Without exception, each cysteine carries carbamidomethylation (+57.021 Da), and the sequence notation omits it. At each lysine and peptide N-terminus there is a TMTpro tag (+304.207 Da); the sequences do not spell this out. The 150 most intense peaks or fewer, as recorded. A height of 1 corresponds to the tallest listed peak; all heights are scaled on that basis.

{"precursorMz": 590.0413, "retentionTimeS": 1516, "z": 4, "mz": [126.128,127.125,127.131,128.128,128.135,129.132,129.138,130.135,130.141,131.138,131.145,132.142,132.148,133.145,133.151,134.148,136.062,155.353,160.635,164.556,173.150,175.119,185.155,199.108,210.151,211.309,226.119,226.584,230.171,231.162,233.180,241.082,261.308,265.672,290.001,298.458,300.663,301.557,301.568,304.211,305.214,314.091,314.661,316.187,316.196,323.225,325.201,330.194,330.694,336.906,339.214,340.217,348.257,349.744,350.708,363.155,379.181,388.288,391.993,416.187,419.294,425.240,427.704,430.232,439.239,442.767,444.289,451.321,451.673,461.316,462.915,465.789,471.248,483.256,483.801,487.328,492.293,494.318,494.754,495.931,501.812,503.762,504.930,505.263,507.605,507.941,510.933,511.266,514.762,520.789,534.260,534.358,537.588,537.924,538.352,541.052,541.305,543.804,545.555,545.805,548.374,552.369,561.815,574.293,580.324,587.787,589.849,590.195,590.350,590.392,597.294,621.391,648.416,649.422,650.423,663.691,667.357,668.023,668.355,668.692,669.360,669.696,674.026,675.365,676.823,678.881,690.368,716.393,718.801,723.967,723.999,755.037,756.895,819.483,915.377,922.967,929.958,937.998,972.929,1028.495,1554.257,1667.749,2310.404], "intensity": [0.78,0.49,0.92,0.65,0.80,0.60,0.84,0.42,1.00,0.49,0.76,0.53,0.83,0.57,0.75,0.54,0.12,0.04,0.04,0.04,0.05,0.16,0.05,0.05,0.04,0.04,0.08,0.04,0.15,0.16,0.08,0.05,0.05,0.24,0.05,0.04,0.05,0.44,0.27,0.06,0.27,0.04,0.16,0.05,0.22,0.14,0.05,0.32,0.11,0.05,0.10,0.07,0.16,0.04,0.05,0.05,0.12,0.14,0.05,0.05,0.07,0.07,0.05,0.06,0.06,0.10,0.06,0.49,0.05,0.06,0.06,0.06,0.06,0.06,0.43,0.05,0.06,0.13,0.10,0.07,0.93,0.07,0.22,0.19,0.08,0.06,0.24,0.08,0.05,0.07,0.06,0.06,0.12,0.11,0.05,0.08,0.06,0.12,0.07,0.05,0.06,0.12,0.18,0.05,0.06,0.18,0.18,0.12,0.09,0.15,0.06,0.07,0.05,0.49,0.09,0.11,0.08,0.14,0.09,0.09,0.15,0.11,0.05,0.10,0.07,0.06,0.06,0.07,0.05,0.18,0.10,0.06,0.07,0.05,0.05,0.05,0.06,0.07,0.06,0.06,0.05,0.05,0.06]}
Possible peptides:
- RS(ph)EAEEGEVRT(ph)PTK - 0.99
Modified residues: phosphorylation on S2 and phosphorylation on T11 | Molecular formula: C80[13C]14H161N23[15N]4O38P2 | Bond coverage: 6 of 13 | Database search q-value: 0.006 | From protein: Band 4.1-like protein 1 (Epb41l1, Q9Z2H5) | Location: 465-478 | Taxon: Mus musculus | Measured neutral mass: 2356.136 Da
Matched peaks: y1 451.321; y2 552.369; y3 649.422; b1 461.316; b1²⁺ 231.162; b2²⁺ 314.661; b3²⁺ 379.181; y2-H2O 534.358; y6-H3PO4²⁺ 494.318; y10-H3PO4²⁺ 716.393; b2-H3PO4²⁺ 265.672; b3-H3PO4²⁺ 330.194; b5-H3PO4²⁺ 430.232; b6-H3PO4²⁺ 494.754; b8-H3PO4²⁺ 587.787; tag ion 305.214; reporter ion 126.128; reporter ion 127.125; reporter ion 127.131; reporter ion 128.128; reporter ion 128.135; reporter ion 129.132; reporter ion 129.138; reporter ion 130.135; reporter ion 130.141; reporter ion 131.138; reporter ion 131.145; reporter ion 132.142; reporter ion 132.148; reporter ion 133.145; reporter ion 133.151; reporter ion 134.148; b3-H3PO4²⁺+i 330.694; y3+i 650.423

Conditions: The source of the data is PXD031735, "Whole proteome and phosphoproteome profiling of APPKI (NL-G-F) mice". Sample origin: Mus musculus. Sample conditions: material: brain. The sample was digested using trypsin. The measurements used Q Exactive HF as the mass spectrometer and HCD for fragmentation.